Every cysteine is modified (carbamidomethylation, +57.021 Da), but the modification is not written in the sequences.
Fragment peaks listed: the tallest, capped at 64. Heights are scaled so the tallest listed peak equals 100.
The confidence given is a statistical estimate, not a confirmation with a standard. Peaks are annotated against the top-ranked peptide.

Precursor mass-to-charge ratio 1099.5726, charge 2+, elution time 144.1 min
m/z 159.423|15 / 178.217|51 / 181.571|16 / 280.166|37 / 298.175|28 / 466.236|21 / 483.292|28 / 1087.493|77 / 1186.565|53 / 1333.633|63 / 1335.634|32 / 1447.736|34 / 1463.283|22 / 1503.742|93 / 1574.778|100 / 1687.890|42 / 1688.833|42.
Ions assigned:
ion	m/z
y4	466.236
y10	1087.493
y11	1186.565
y12	1333.633
y14	1503.742
y15	1574.778
internal-PSL-18	280.166
internal-PSL	298.175
Matches:
* GGVPSLIAGLFVGCLAGYGAYR | 0.90
Monoisotopic mass: 2197.1354 Da | Explained intensity: 63% | Species: Homo sapiens | Neutral mass: 2197.131 Da | Residues whose order the peaks leave open: G1-I7, G9-L10, G13-Y18, G19-R22

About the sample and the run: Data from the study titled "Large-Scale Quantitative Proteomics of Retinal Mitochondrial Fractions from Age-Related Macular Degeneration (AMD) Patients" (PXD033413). Organism(s): Homo sapiens. Proteins were subjected to digestion with trypsin. Spectra from Orbitrap Fusion Lumos.